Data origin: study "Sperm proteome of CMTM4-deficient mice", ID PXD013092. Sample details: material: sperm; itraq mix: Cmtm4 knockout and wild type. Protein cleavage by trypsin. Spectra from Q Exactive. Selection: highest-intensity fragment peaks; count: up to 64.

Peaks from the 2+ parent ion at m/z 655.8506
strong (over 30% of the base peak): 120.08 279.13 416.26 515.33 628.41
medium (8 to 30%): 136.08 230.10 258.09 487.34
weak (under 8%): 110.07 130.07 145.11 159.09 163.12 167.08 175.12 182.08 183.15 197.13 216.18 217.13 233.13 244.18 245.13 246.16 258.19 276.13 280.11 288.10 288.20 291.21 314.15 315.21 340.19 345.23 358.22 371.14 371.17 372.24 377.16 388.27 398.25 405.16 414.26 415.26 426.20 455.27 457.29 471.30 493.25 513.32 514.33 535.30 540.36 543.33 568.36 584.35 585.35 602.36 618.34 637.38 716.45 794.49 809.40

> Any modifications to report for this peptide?
Yes, it bears an iTRAQ 4-plex tag on the N-terminus and carbamidomethylation on C7.

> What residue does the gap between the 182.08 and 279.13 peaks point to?
It works out to 97.05, which fits proline (P) (residue mass 97.05).

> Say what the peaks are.
ion	m/z
y1 +Y	182.08
y2 +P	279.13
y3 +F	426.20
b1 +(itraq4)-V	244.18
b2 +T	345.23
b3 +A	416.26
b4 +V	515.33
b5 +I	628.41
b3-H2O	398.25
a1	216.18
a3	388.27
a4	487.34
internal FP-CO	217.13
internal PC(cam)-CO	230.10
internal FP	245.13
internal PC(cam)	258.09
internal IPC(cam)	371.17
internal PC(cam)F	405.16
F immonium	120.08
Y immonium	136.08
cleaved tag	145.11

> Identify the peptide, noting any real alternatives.
1. (itraq4)-VTAVIPC(cam)FPY | high, 99%

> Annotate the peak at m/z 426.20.
That peak, m/z 426.20, is y3: the last 3 residues (FPY), charge 1+.

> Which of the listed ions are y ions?
y1, y2 and y3.